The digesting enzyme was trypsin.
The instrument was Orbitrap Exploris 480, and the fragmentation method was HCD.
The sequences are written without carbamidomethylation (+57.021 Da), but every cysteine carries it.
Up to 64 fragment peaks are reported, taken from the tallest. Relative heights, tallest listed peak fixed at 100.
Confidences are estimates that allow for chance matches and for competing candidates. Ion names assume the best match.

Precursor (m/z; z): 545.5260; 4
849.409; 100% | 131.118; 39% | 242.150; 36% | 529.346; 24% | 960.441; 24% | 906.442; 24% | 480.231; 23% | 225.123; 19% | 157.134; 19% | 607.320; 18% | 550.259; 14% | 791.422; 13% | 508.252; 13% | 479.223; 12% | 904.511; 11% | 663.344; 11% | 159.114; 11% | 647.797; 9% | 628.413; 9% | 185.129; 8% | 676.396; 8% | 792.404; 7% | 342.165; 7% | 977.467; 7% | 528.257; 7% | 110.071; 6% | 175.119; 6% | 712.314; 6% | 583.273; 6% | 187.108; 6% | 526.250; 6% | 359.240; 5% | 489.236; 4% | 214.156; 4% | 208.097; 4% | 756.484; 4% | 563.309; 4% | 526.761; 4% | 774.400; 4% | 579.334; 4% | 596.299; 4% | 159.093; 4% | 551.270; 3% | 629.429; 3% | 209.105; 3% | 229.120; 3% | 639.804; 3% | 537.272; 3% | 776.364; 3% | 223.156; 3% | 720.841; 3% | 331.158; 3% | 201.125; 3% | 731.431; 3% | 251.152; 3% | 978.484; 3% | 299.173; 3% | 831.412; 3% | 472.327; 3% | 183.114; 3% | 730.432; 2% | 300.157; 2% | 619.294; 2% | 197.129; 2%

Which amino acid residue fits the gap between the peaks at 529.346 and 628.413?
The residue mass of valine (V) is 99.068, which matches the gap of 99.067.

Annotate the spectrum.
y1 +R: 175.119
y3 +AI: 359.240
y4 +L: 472.327
y5 +G: 529.346
y6 +V: 628.413
y7 +Q: 756.484
b2 +HI: 251.152
b6++: 331.158
b7 +L: 774.400
b9++ +YN: 526.250
b10++ +N: 583.273
b11++ +E: 647.797
b12++ +E: 712.314
a2: 223.156
immonium H: 110.071

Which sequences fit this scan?
HIDSAHLYNNEEQVGLAIR, 0.99

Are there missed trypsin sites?
No missed sites.

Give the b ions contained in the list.
b2, b6, b7, b9, b10, b11 and b12.